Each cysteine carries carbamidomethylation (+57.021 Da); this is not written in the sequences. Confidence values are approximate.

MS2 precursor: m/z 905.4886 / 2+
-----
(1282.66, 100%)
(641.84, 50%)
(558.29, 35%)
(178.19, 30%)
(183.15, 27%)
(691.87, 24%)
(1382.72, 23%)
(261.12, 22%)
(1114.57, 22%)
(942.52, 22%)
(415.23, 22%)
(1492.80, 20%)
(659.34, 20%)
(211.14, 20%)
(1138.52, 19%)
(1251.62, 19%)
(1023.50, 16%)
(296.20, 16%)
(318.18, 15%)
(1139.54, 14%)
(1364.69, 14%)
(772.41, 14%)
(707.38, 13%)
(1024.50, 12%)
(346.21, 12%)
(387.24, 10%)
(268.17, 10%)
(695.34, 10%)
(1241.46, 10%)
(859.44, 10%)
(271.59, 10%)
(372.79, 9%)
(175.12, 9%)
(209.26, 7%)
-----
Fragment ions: 183.15: PL-CO internal, 211.14: PL internal, 318.18: b3, 346.21: y3, 387.24: a4, 415.23: b4, 558.29: y5, 641.84: y13++, 659.34: y6, 772.41: y7, 942.52: y9, 1114.57: y11, 1282.66: y13, 1492.80: y15
Potential peptides:
* GIFPLPAGDGLLTPDAQK (high)
Theoretical neutral mass: 1808.9672 Da | Explained intensity: 57% | Bonds covered: 9 of 17 | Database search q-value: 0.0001 | Peptide ends: one end was not made by the enzyme | Order not shown by the fragments: G1-F3, P6-A7, G8-D9, G10-L11, P14-D15, A16-K18

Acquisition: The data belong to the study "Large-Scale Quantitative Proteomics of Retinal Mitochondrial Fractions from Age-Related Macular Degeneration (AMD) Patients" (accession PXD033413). The specimen is from Homo sapiens. Recorded for this sample: material: retinal pigment epithelium, organelle-enriched fraction; clinical group: no AMD (Minnesota Grading System stage 1). The proteins underwent trypsin digestion. Spectra from Orbitrap Fusion Lumos.